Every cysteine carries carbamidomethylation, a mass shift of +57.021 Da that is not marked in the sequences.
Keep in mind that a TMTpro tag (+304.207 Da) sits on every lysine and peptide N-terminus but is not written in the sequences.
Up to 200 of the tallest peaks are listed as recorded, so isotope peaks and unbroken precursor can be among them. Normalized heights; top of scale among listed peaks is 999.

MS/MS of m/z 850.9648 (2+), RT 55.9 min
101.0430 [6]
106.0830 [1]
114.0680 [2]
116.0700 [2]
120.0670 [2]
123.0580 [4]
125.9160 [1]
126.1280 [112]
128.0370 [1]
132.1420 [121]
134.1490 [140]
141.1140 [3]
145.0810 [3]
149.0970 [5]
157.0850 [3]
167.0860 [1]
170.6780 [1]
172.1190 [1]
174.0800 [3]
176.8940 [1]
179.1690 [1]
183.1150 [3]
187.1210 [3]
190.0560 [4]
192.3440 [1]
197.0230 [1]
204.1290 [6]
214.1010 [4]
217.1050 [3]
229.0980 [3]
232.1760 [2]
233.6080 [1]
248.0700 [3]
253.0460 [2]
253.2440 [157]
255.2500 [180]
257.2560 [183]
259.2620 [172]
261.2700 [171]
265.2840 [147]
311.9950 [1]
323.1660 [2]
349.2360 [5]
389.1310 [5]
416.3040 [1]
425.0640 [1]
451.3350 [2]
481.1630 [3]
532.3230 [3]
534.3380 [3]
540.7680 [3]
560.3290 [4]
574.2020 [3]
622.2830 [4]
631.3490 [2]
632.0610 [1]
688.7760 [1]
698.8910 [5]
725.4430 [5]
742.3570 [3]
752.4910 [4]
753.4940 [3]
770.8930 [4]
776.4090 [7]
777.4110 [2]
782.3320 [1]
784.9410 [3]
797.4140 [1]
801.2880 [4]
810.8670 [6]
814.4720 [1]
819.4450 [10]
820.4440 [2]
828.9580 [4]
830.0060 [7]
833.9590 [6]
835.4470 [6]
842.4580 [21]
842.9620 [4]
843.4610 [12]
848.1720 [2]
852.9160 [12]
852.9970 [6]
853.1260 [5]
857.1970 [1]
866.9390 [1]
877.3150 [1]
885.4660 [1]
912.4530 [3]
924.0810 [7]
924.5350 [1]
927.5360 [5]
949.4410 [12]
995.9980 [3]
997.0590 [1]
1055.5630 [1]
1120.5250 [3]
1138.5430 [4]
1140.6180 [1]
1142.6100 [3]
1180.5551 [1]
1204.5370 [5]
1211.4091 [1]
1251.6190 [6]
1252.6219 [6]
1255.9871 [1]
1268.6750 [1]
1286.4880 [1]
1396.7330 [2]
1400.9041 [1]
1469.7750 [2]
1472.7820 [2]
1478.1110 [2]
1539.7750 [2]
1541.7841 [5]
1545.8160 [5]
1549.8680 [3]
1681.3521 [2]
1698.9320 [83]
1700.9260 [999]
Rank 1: QQSEGDSTIK (low)
Observed mass: 1699.915 Da
Fragment assignments:
- 752.4910: y4
- 924.5350: y6
- 1140.6180: y8
- 1268.6750: y9
- 949.4410: b6
- 1251.6190: y9-NH3
- 631.3490: b3-NH3
- 1120.5250: b8-NH3
- 842.4580: p-NH3(2+)
- 1700.9260: p
- 126.1280: reporter ion
- 132.1420: reporter ion
- 134.1490: reporter ion
- 753.4940: y4+i
- 842.9620: p-NH3(2+)+i
- 1252.6219: y9-NH3+i

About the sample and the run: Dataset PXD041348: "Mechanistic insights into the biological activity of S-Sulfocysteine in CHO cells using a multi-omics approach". The sample material stems from Cricetulus griseus. The sample: run type: fraction series; strain: CHO-K1 GS; material: cells; extract: tryptic peptides, high pH reversed-phase fraction; fraction: fraction 2. The protease used was trypsin. The mass spectrometer used for acquisition was timsTOF Pro.